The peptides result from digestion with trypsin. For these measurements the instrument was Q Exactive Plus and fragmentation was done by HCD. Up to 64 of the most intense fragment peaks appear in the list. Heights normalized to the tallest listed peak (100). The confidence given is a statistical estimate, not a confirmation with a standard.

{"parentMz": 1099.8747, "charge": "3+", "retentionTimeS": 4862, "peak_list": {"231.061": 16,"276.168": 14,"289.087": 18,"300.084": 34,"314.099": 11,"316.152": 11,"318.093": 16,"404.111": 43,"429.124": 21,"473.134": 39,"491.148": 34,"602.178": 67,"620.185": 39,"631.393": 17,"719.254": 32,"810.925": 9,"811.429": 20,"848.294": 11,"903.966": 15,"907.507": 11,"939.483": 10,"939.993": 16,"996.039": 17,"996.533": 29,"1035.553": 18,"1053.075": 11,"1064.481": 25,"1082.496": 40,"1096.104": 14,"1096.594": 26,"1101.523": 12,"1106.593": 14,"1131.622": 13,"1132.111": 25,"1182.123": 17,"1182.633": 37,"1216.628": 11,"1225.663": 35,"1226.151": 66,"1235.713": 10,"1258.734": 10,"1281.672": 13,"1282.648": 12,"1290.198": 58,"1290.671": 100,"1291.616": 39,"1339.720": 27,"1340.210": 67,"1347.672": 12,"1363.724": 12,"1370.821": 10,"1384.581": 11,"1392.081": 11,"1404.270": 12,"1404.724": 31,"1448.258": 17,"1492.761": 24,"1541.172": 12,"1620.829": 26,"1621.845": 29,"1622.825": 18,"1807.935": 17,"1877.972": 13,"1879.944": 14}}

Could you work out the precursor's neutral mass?
Applying (m/z − 1.00728) × 3 yields 3296.602 Da.

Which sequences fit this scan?
1. (ac)-MDDSEVESTASILASVKEQEAQFEK(gg)LTR (very likely)

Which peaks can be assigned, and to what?
231.06 -> internal-DD | 276.17 -> y2+ | 289.09 -> b2+ | 300.08 -> internal-DDS-H2O | 316.15 -> internal-SEV | 318.09 -> internal-DDS | 404.11 -> b3+ | 473.13 -> b4-H2O+ | 491.15 -> b4+ | 602.18 -> b5-H2O+ | 620.19 -> b5+ | 631.39 -> y4+ | 719.25 -> b6+ | 810.93 -> y12++ | 848.29 -> b7+ | 903.97 -> y14++ | 907.51 -> y6+ | 939.48 -> y15++ | 939.99 -> y15++ isotope | 996.04 -> y16++ | 996.53 -> y16++ isotope | 1035.55 -> y7+ | 1096.10 -> y18++ | 1106.59 -> y8+ | 1131.62 -> y19++ | 1182.12 -> y20++ | 1182.63 -> y20++ isotope | 1216.63 -> y21-H2O++ | 1225.66 -> y21++ | 1281.67 -> y22-NH3++ | 1339.72 -> y23++ | 1363.72 -> y10+ | 1492.76 -> y11+ | 1620.83 -> y12+ | 1621.85 -> y12+ isotope | 1877.97 -> y15+